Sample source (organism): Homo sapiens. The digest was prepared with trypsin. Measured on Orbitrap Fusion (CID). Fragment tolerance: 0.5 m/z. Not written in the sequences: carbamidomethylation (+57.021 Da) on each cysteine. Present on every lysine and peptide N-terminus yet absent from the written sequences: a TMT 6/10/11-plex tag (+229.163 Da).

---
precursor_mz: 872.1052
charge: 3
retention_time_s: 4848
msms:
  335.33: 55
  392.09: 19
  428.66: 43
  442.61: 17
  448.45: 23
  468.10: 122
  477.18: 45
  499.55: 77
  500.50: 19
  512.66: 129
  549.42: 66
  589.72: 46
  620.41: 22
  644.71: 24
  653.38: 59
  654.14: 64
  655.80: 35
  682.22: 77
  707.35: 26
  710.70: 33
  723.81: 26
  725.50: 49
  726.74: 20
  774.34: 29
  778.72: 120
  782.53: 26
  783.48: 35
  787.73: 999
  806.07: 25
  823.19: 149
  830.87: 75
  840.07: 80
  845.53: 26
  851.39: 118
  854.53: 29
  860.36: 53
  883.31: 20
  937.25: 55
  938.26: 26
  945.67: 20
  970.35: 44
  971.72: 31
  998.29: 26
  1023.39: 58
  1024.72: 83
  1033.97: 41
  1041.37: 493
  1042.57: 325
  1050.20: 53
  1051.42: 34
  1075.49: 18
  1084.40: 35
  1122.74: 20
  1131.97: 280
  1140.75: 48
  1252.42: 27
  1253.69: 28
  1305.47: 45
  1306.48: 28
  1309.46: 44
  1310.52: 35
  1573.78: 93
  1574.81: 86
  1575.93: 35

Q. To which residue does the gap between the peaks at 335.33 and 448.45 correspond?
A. Gap: 113.12 | Match: leucine or isoleucine (L/I) | Residue mass: 113.08

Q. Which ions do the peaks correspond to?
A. y2 = 335.33 | y3 = 448.45 | y4 = 549.42 | y5 = 620.41 | y12 = 1305.47 | y12++ = 653.38 | y13++ = 682.22 | y14++ = 710.70 | y16 = 1573.78 | y16++ = 787.73 | y17++ = 823.19 | b3 = 499.55 | b5 = 725.50 | b6 = 782.53 | b9 = 1041.37 | b20++ = 998.29 | b23++ = 1140.75 | b21-H2O++ = 1024.72 | b23-H2O++ = 1131.97 | y16-H2O++ or y16-NH3++ = 778.72 | b3 iso1 = 500.50 | b9 iso1 = 1042.57 | y12 iso1 = 1306.48 | y16 iso1 = 1574.81

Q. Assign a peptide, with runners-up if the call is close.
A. VVAPEGTSAPGGGPGTLDDSATICR
P(correct): 99%
Next best: none

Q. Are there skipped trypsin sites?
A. None were missed.

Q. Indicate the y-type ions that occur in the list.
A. y2, y3, y4, y5, y12, y13, y14, y16 and y17.

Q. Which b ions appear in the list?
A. b3, b5, b6, b9, b20 and b23.